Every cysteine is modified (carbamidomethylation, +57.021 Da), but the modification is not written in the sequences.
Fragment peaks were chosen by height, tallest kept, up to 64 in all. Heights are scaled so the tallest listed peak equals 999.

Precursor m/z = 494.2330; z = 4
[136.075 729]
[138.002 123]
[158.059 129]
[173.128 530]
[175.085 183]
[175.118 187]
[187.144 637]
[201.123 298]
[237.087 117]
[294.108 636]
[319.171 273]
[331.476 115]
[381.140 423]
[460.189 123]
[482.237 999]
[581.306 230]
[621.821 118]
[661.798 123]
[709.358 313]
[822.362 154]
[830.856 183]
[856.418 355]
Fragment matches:
* 136.08 = Imm-Y
* 173.13 = a2
* 175.12 = y1
* 201.12 = b2
* 319.17 = y3
* 482.24 = y4
* 581.31 = y5
* 661.80 = b13(2+)
* 709.36 = y7
* 830.86 = y16(2+)
* 856.42 = y8
Top candidate: VTLDAGHGDHDFGAVYSGR (firm)
Mods: none
Calculated mass: 1972.9028 Da
Mass error: +0.1 ppm
Share of listed intensity explained: 60%
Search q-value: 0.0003
Residues whose order the peaks leave open: V1-T2, D4-D11, S17-G18

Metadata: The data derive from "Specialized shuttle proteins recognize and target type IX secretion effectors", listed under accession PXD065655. Taxonomy: Flavobacterium johnsoniae. The digest was prepared with trypsin. Mass spectrometer used: Q Exactive Plus. The peak lists were processed by MaxQuant, which moves fragments of known charge to their 1+ m/z.